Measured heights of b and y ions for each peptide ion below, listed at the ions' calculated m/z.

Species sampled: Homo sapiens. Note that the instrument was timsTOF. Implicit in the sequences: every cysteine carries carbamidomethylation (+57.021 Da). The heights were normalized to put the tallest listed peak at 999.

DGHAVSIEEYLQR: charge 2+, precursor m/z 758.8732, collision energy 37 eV
310.115 999 = b3
381.152 364 = b4
416.262 335 = y3
480.220 413 = b5
567.252 226 = b6
579.325 162 = y4
680.336 389 = b7
708.367 167 = y5
809.379 285 = b8
837.410 620 = y6
938.421 226 = b9
950.494 202 = y7
1037.526 187 = y8
1101.485 202 = b10
1136.595 615 = y9
1207.632 787 = y10
1342.627 330 = b12

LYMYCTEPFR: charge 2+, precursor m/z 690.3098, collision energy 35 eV
277.155 999 = b2
408.195 159 = b3
419.240 695 = y3
548.283 704 = y4
571.258 295 = b4
649.330 659 = y5
731.289 295 = b5
809.361 345 = y6
832.337 245 = b6
972.424 486 = y7
1103.465 563 = y8
1205.501 218 = b9
1266.528 295 = y9

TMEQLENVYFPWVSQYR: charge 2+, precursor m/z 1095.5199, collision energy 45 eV
466.241 543 = y3
490.197 500 = b4
553.273 988 = y4
603.281 467 = b5
652.341 451 = y5
732.323 440 = b6
838.421 353 = y6
846.366 277 = b7
935.473 999 = y7
945.435 136 = b8
1082.542 532 = y8
1108.498 722 = b9
1245.605 310 = y9
1255.566 277 = b10
1344.674 179 = y10
1458.716 250 = y11

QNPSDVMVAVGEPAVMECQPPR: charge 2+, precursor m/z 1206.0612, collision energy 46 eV
369.224 618 = y3
542.221 440 = b5
786.356 550 = y6
871.398 999 = b8
942.435 576 = b9
1041.503 296 = b10
1098.525 559 = b11
1227.567 533 = b12
1370.619 770 = y12
1540.725 626 = y14

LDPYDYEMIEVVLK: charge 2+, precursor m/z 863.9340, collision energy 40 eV
260.197 999 = y2
359.265 420 = y3
458.334 311 = y4
489.234 470 = b4
587.376 579 = y5
604.261 546 = b5
700.460 369 = y6
767.325 546 = b6
831.501 856 = y7
896.367 562 = b7
960.543 504 = y8
1123.607 470 = y9
1140.492 596 = b9
1238.634 210 = y10
1368.603 193 = b11
1401.697 831 = y11
1498.750 420 = y12

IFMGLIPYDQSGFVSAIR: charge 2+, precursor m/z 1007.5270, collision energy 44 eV
446.272 212 = y4
449.222 664 = b4
545.341 523 = y5
562.306 999 = b5
675.390 694 = b6
836.462 200 = y8
964.521 329 = y9
1242.611 576 = y11
1339.664 494 = y12
1452.748 206 = y13

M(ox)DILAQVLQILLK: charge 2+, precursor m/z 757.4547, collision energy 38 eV
263.070 222 = b2
373.281 265 = y3
376.154 751 = b3
489.238 658 = b4
560.275 999 = b5
727.508 282 = y6
787.402 248 = b7
826.576 905 = y7
954.635 675 = y8
1025.672 367 = y9
1138.756 376 = y10

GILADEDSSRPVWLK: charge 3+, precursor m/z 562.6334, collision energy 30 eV
260.197 152 = y2
273.176 35 = y4^2
284.197 120 = b3
355.234 25 = b4
446.276 99 = y3
486.785 143 = y8^2
544.298 94 = y9^2
545.345 46 = y4
608.820 239 = y10^2
642.397 113 = y5
666.333 515 = y11^2
701.852 963 = y12^2
714.330 44 = b7
758.394 999 = y13^2
770.394 38 = b14^2
798.498 59 = y6
814.936 39 = y14^2
885.531 37 = y7
888.395 41 = b9
972.562 24 = y8
1044.496 59 = b10
1087.589 40 = y9
1216.632 26 = y10
1240.617 37 = b12
1331.659 66 = y11
1402.696 27 = y12